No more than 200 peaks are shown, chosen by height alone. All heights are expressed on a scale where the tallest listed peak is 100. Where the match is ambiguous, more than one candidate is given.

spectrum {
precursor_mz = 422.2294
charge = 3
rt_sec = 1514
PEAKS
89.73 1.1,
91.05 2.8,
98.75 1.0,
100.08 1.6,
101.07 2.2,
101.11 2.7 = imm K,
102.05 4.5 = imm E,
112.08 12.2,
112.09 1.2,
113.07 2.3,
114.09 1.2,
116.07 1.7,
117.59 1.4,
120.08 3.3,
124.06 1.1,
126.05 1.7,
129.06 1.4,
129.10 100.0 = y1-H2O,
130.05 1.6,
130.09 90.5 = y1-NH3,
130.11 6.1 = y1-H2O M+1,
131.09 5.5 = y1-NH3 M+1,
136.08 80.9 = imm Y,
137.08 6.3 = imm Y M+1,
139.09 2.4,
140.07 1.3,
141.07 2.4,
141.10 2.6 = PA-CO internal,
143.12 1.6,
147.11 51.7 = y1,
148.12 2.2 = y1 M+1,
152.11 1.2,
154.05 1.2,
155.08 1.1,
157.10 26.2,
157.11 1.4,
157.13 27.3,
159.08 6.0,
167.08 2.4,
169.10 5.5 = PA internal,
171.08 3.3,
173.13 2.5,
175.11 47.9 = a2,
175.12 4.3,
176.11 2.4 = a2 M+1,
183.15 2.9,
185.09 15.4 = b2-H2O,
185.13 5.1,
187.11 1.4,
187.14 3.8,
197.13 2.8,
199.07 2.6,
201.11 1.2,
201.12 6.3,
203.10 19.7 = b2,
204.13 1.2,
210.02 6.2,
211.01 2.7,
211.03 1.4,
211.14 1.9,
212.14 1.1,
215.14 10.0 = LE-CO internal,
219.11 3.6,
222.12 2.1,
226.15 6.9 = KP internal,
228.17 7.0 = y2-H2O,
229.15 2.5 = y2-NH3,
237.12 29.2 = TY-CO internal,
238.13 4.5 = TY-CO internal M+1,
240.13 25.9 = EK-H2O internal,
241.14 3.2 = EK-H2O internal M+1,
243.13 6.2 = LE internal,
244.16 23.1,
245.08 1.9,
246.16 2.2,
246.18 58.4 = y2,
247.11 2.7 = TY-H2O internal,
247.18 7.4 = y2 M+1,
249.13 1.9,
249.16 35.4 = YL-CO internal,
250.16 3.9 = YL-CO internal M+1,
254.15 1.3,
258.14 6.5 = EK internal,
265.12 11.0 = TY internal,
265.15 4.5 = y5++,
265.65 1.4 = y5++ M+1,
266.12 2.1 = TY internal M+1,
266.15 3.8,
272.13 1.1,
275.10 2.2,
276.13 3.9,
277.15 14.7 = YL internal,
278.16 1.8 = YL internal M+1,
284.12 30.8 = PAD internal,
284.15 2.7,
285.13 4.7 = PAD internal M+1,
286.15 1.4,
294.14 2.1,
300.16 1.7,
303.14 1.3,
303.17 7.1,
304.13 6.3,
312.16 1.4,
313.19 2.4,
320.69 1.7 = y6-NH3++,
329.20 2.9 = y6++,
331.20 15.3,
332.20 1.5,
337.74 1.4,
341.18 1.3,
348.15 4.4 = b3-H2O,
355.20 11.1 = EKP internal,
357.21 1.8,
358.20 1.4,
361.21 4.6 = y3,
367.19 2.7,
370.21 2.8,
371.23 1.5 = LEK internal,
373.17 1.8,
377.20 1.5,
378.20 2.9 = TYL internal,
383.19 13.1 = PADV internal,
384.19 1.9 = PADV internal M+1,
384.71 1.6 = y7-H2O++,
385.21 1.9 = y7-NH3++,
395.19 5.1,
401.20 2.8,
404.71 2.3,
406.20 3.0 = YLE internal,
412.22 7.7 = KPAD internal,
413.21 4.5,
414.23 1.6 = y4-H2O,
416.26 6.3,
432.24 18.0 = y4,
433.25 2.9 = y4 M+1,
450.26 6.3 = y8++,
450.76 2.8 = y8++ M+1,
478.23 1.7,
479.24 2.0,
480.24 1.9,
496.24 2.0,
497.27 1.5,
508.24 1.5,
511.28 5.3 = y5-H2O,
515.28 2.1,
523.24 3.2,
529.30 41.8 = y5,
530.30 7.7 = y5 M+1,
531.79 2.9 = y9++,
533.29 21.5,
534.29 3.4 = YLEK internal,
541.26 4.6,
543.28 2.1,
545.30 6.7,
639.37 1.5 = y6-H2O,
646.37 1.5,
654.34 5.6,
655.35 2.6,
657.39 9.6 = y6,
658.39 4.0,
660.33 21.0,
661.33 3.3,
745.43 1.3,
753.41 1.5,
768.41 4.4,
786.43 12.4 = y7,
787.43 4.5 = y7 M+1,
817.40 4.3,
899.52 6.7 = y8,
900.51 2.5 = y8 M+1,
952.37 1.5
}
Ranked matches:
* TTYLEKPADVK (confidence 0.99)
Calculated mass: 1263.6711 Da | Bond coverage: 9 of 10 | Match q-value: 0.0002 | Protein: Large ribosomal subunit protein uL13 (rplM, A0A0K2GC42) | Position in protein: 2-12 | Taxon: Nitrospira moscoviensis | Neutral mass: 1263.666 Da
Probably co-isolated: ALDELGAR (2+), giving y1 175.12, b2 185.13, y2 246.16, b3 300.16, y3 303.17, y4 416.26, y5 545.30, y6 660.33

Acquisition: The sample analysed here came from Nitrospira moscoviensis. Conditions of this sample: run type: fraction series; strain: M-1; genome: NZ_CP011801.1; material: cells; medium: NOB mineral salts medium with nitrite; setting: membrane bioreactor, steady state; extract: soluble protein fraction, high pH reversed-phase fractionated; fraction: high pH fraction 2. Digestion of the proteins employed trypsin. What were the spectra measured on? Q Exactive.